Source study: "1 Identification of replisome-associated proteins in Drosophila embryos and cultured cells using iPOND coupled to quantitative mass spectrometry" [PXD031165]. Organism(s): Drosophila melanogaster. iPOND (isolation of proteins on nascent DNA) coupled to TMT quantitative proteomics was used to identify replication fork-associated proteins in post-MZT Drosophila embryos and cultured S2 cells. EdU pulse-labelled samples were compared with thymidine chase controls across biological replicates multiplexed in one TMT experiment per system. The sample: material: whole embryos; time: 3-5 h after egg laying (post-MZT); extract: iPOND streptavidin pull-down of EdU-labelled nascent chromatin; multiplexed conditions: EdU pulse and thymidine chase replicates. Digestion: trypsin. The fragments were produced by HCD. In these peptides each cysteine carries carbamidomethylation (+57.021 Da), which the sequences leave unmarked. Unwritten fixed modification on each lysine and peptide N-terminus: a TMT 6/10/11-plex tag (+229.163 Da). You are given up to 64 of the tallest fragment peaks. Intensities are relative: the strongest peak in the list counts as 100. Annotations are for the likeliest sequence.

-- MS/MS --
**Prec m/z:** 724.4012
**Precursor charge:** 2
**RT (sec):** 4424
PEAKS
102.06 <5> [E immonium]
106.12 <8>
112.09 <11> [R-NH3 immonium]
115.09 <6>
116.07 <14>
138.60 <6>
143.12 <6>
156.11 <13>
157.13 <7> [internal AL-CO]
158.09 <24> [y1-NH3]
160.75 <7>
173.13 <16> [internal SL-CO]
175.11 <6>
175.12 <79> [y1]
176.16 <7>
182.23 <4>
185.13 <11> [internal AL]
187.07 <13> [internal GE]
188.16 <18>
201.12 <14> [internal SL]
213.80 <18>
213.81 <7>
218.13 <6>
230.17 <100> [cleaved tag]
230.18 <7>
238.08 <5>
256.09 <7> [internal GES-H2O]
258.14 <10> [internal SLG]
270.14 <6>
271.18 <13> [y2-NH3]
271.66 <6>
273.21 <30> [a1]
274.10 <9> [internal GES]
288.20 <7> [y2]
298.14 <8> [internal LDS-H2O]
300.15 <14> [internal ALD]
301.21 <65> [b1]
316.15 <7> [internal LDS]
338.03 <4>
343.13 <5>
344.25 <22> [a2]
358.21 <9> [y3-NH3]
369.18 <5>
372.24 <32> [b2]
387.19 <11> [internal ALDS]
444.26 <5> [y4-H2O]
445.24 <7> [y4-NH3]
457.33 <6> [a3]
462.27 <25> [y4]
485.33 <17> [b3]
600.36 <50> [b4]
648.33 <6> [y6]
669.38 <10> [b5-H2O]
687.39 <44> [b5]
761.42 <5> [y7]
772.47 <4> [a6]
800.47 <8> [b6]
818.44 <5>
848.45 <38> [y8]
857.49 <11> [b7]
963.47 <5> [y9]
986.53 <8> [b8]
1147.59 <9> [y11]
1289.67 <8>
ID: AALDSLGESSLR (confidence 99%)
Mods: only the fixed ones
Formula: C58[13C]4H107N16[15N]O22
Calculated monoisotopic mass: 1446.7881 Da
Explained intensity: 82%
Measured neutral mass: 1446.788 Da